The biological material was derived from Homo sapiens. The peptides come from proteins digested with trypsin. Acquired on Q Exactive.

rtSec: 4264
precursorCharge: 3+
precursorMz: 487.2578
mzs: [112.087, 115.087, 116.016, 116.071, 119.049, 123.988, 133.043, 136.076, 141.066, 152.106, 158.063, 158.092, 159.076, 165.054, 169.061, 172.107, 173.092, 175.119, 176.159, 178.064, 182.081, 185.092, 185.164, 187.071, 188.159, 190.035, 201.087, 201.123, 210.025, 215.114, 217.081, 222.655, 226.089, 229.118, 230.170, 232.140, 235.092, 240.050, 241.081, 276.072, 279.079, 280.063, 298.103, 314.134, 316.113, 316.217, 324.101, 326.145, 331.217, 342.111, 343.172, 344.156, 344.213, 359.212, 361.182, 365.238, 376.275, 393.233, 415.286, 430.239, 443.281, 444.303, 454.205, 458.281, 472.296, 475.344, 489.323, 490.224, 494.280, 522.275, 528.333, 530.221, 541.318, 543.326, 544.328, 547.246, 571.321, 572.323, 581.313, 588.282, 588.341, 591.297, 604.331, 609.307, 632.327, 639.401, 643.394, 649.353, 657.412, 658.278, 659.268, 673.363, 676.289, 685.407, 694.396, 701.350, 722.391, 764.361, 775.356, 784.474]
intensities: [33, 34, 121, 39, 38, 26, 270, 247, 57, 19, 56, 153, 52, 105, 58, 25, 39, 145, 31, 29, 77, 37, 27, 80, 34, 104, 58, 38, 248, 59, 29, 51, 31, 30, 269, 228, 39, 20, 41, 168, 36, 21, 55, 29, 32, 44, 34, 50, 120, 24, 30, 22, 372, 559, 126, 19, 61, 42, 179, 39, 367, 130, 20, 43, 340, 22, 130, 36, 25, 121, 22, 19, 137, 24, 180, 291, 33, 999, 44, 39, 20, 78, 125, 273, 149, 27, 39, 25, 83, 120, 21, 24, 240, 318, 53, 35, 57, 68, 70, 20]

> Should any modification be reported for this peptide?
Yes. On the peptide: a TMT 6/10/11-plex tag on the N-terminus.

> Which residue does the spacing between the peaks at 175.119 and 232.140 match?
For a gap of 57.021, the match is glycine (G), with residue mass 57.021.

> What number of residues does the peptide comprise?
Residues: 11.

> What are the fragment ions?
112.087: immonium R-NH3; 158.092: y1-NH3; 159.076: internal-EG-CO; 169.061: internal-EG-H2O; 175.119: y1; 187.071: internal-EG; 201.123: internal-VE-CO; 215.114: y2-NH3; 229.118: internal-VE; 230.170: cleaved tag; 232.140: y2; 298.103: internal-EGE-H2O; 316.113: internal-EGE; 316.217: a1; 343.172: y3-H2O; 344.156: y3-NH3; 344.213: b1; 361.182: y3; 415.286: a2; 443.281: b2; 490.224: y4; 530.221: y5-NH3; 544.328: a3; 547.246: y5; 572.323: b3; 657.412: a4; 658.278: y6-H2O; 659.268: y6-NH3; 676.289: y6; 685.407: b4; 775.356: y7; 784.474: b5

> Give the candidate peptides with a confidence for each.
#1 (+229.16)-NVELVEGEEGR	near certain